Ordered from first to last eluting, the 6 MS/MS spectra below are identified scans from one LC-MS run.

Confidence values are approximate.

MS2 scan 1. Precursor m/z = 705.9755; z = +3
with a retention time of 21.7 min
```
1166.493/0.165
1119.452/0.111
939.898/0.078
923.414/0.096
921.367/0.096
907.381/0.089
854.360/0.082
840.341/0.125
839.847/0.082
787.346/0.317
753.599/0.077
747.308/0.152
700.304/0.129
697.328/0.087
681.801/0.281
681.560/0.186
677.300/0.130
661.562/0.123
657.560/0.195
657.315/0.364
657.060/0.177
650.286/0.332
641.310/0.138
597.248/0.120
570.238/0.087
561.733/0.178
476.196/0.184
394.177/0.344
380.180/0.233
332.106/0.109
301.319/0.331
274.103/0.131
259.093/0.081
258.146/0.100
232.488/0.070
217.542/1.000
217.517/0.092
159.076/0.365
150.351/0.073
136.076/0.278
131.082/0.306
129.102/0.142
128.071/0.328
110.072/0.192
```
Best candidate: RTNYDHYGDAGENQGYQK - fairly high, 90%
Intensity explained: 34% | Backbone bonds with an ion: 8 of 17 | Protein: DnaJ homolog subfamily C member 16 (Dnajc16, Q80TN4) | Measured neutral mass: 2114.905 Da
Peak labels:
| m/z | ion |
|---|---|
| 923.414 | y8 |
| 1166.493 | y11 |
| 650.286 | b5 |
| 787.346 | b6 |
| 394.177 | b6++ |
| 561.733 | b9++ |
| 597.248 | b10++ |
| 747.308 | b13++ |
| 839.847 | b15++ |
| 921.367 | b16++ |
| 129.102 | y1-H2O |
| 258.146 | y2-NH3 |
| 700.304 | precursor-NH3+++ |
| 110.072 | immonium H |
| 136.076 | immonium Y |
| 840.341 | b15++ isotope |

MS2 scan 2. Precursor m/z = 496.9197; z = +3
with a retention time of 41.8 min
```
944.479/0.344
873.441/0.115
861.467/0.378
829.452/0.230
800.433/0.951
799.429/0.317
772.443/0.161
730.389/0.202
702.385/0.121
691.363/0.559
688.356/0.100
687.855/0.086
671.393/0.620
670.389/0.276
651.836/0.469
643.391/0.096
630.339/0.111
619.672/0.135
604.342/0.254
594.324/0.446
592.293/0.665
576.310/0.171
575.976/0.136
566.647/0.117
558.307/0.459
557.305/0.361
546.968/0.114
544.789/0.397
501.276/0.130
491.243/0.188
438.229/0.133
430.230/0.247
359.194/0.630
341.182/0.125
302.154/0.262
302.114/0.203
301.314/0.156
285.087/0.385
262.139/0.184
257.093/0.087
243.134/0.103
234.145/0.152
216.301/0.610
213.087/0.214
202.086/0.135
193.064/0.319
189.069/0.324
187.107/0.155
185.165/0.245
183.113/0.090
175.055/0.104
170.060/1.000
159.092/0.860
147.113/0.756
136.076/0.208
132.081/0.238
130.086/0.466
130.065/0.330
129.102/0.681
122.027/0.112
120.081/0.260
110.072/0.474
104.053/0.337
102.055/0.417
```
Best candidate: WDVSGSRATVAPDK - high, 99%
Intensity explained: 29% | Backbone bonds with an ion: 8 of 13 | Protein: Bifunctional glutamate/proline--tRNA ligase (Eprs1, B9EIU1) | Measured neutral mass: 1487.737 Da
Peak labels:
| m/z | ion |
|---|---|
| 147.113 | y1 |
| 262.139 | y2 |
| 359.194 | y3 |
| 430.230 | y4 |
| 501.276 | y10++ |
| 544.789 | y11++ |
| 594.324 | y12++ |
| 651.836 | y13++ |
| 302.114 | b2 |
| 129.102 | y1-H2O |
| 130.086 | y1-NH3 |
| 341.182 | y3-H2O |
| 491.243 | precursor-NH3+++ |
| 159.092 | immonium W |

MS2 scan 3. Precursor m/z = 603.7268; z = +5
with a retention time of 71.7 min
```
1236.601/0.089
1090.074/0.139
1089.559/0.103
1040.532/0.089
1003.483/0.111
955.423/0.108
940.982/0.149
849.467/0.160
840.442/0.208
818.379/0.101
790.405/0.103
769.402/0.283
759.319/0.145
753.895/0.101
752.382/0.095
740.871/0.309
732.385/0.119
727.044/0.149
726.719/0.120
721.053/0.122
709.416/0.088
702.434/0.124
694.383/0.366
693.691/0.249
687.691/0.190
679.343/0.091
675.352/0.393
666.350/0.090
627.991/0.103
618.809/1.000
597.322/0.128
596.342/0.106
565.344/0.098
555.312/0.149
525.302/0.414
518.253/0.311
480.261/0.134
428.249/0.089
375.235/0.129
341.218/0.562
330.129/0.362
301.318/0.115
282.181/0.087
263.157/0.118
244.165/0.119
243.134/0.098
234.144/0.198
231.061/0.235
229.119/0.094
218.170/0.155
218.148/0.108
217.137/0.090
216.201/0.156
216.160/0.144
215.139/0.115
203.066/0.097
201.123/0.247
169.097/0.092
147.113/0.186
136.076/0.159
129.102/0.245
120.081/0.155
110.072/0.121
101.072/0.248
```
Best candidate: RPTPLEIGYSSSHLRADPTVQLAPSPPK - fairly high, 90%
Intensity explained: 34% | Backbone bonds with an ion: 12 of 27 | Protein: Protein piccolo (Pclo, Q9QYX7) | Measured neutral mass: 3013.598 Da
Peak labels:
| m/z | ion |
|---|---|
| 147.113 | y1 |
| 244.165 | y2 |
| 341.218 | y3 |
| 428.249 | y4 |
| 525.302 | y5 |
| 263.157 | y5++ |
| 596.342 | y6 |
| 709.416 | y7 |
| 565.344 | b5 |
| 694.383 | b6 |
| 940.982 | b17++ |
| 693.691 | b19+++ |
| 1089.559 | b20++ |
| 726.719 | b20+++ |
| 769.402 | b21+++ |
| 129.102 | y1-H2O |
| 282.181 | int. LAP |
| 101.072 | immonium Q |
| 110.072 | immonium H |
| 136.076 | immonium Y |

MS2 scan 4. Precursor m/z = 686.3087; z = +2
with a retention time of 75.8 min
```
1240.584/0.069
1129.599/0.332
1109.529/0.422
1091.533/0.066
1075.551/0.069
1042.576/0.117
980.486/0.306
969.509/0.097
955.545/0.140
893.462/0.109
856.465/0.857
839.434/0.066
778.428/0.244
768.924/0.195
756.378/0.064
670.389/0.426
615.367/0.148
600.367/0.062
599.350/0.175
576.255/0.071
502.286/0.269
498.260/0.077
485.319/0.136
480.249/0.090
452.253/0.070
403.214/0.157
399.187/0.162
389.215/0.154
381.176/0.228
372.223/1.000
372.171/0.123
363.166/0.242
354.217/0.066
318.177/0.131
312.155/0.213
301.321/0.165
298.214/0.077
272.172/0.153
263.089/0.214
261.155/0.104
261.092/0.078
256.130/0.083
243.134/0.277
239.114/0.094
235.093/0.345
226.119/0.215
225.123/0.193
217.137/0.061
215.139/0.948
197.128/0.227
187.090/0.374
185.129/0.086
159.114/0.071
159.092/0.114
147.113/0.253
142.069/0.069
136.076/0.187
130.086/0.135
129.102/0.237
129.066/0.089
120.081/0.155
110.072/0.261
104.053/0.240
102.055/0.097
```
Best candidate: MMESDYIVMPR - high, 99%
Intensity explained: 24% | Backbone bonds with an ion: 9 of 10 | Measured neutral mass: 1370.603 Da
Peak labels:
| m/z | ion |
|---|---|
| 272.172 | y2 |
| 403.214 | y3 |
| 502.286 | y4 |
| 615.367 | y5 |
| 778.428 | y6 |
| 893.462 | y7 |
| 980.486 | y8 |
| 1109.529 | y9 |
| 1240.584 | y10 |
| 263.089 | b2 |
| 1091.533 | y9-H2O |
| 235.093 | a2 |
| 102.055 | immonium E |
| 104.053 | immonium M |
| 136.076 | immonium Y |
Further peaks fit a co-eluting peptide: EISSVWANLPQK (2+), giving y1 147.113, b2 243.134, y3 372.223, y5 599.350, y6 670.389, y7 856.465, y8 955.545, y9 1042.576, y10 1129.599

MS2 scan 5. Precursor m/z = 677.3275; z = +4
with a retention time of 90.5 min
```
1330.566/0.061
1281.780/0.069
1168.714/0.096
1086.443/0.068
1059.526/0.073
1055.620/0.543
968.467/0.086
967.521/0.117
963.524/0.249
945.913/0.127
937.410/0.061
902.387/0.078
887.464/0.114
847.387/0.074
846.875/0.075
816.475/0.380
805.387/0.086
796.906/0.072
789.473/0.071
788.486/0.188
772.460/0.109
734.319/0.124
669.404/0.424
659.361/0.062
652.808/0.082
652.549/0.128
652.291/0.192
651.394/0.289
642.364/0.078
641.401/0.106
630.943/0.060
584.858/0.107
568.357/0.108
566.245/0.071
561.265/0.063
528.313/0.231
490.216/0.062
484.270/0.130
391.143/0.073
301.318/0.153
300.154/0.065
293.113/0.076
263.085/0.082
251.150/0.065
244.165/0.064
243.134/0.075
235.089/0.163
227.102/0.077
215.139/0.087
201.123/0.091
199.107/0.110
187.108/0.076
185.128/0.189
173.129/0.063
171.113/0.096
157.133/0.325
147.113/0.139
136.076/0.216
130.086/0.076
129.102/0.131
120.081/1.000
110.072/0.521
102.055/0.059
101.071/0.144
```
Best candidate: NLRLATFPTTENHQDYPFHIEY - fairly high, 90%
Intensity explained: 42% | Backbone bonds with an ion: 7 of 21 | Measured neutral mass: 2705.281 Da
Peak labels:
| m/z | ion |
|---|---|
| 561.265 | y4 |
| 805.387 | y6 |
| 968.467 | y7 |
| 846.875 | y13++ |
| 945.913 | y15++ |
| 630.943 | y15+++ |
| 568.357 | b5 |
| 669.404 | b6 |
| 816.475 | b7 |
| 293.113 | y2-H2O |
| 1330.566 | y10-H2O |
| 937.410 | y15-NH3++ |
| 651.394 | b6-H2O |
| 300.154 | int. PTT |
| 101.071 | immonium Q |
| 102.055 | immonium E |
| 110.072 | immonium H |
| 120.081 | immonium F |
| 136.076 | immonium Y |

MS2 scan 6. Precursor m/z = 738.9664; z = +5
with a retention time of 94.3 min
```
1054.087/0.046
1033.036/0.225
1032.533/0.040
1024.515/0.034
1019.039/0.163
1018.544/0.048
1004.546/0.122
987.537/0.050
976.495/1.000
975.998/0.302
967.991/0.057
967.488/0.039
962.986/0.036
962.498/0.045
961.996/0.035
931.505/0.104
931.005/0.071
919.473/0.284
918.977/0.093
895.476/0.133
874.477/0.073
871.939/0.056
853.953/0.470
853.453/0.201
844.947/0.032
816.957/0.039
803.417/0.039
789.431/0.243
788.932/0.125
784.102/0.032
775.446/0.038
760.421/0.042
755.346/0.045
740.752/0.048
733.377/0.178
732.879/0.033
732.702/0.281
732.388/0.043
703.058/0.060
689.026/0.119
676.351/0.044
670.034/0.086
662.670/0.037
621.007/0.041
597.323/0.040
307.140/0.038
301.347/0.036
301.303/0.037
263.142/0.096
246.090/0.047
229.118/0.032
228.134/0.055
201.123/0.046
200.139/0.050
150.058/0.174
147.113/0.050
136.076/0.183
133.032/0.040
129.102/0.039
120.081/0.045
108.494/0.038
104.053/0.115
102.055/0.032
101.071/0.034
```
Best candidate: GGGYESEDAYQNAELVFLDIHNIHVMRESLRK - fairly high, 90%
Intensity explained: 20% | Backbone bonds with an ion: 8 of 31 | Protein: Phosphatidylinositol-3,5-bisphosphate 3-phosphatase MTMR2 (Mtmr2, Q9Z2D1) | Measured neutral mass: 3689.796 Da
Peak labels:
| m/z | ion |
|---|---|
| 147.113 | y1 |
| 760.421 | y12++ |
| 816.957 | y13++ |
| 874.477 | y14++ |
| 931.005 | y15++ |
| 621.007 | y15+++ |
| 1004.546 | y16++ |
| 670.034 | y16+++ |
| 1054.087 | y17++ |
| 703.058 | y17+++ |
| 740.752 | y18+++ |
| 129.102 | y1-H2O |
| 200.139 | y3-NH3++ |
| 101.071 | immonium Q |
| 102.055 | immonium E |
| 104.053 | immonium M |
| 120.081 | immonium F |
| 136.076 | immonium Y |
| 931.505 | y15++ isotope |

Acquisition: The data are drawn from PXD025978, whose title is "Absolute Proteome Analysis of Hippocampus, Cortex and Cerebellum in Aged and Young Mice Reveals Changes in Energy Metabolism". This sample is of Mus musculus origin. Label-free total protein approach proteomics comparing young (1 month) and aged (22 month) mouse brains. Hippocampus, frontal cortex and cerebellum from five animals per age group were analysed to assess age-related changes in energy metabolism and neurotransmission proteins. The sample: strain: C57BL/10J; extract: SDS lysate, MED FASP LysC and trypsin digest. The proteins had been digested by trypsin. Spectra were recorded on Q Exactive HF using HCD fragmentation.